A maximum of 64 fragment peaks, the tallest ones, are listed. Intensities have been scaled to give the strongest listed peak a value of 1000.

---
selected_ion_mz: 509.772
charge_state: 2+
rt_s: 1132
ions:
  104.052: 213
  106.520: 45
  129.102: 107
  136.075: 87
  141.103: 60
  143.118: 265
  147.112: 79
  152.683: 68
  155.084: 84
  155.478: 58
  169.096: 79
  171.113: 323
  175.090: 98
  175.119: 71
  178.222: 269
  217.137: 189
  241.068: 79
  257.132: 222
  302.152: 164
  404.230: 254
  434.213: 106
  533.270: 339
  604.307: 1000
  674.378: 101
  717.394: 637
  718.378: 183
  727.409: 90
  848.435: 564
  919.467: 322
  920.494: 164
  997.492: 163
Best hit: VAMLAESAAR (confidence 99%)
Modifications: none | Calculated monoisotopic mass: 1017.5277 Da | Explained intensity: 64% | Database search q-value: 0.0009
Fragment annotation: 175.119 -> y(1) +R | 404.230 -> y(4) +SAA | 533.270 -> y(5) +E | 604.307 -> y(6) +A | 717.394 -> y(7) +L | 848.435 -> y(8) +M | 919.467 -> y(9) +A | 171.113 -> b(2) +VA | 302.152 -> b(3) +M | 143.118 -> a(2) | 104.052 -> imm(M)

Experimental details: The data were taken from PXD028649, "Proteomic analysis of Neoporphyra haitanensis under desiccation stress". Organism(s): Pyropia haitanensis. Experimental condition: material: thalli; treatment: hydrated (control). Protein cleavage by trypsin. Fragmentation was carried out by HCD, with Orbitrap Fusion Lumos as the instrument.